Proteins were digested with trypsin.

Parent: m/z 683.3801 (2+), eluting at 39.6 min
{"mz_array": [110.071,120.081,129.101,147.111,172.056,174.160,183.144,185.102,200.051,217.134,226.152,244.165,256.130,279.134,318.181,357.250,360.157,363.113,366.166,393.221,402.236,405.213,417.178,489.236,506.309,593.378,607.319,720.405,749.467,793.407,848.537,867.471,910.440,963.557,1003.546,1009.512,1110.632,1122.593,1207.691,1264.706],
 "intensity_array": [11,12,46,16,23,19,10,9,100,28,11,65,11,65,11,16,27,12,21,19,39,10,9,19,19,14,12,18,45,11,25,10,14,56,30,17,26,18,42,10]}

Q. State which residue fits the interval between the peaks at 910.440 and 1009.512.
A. The two peaks differ by 99.072; this matches valine (V), residue mass 99.068.

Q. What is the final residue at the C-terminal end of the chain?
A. Lysine (K).

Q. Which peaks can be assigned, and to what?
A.
| m/z | ion |
|---|---|
| 147.111 | y1 +K |
| 244.165 | y2 +P |
| 357.250 | y3 +L |
| 593.378 | y5 +HV |
| 749.467 | y7 +GV |
| 848.537 | y8 +V |
| 963.557 | y9 +D |
| 1110.632 | y10 +F |
| 1207.691 | y11 +P |
| 1264.706 | y12 +G |
| 256.130 | b3 +TGP |
| 910.440 | b9 |
| 1009.512 | b10 +V |
| 1122.593 | b11 +L |
| 129.101 | y1-H2O |
| 360.157 | internal PFD |
| 417.178 | internal GPFD |
| 110.071 | imm H |
| 120.081 | imm F |

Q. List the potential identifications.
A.
1. TGPFDVGVHVLPK [99%]

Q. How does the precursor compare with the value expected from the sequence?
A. Using the theoretical m/z of 683.3799, one obtains an error of +0.3 ppm.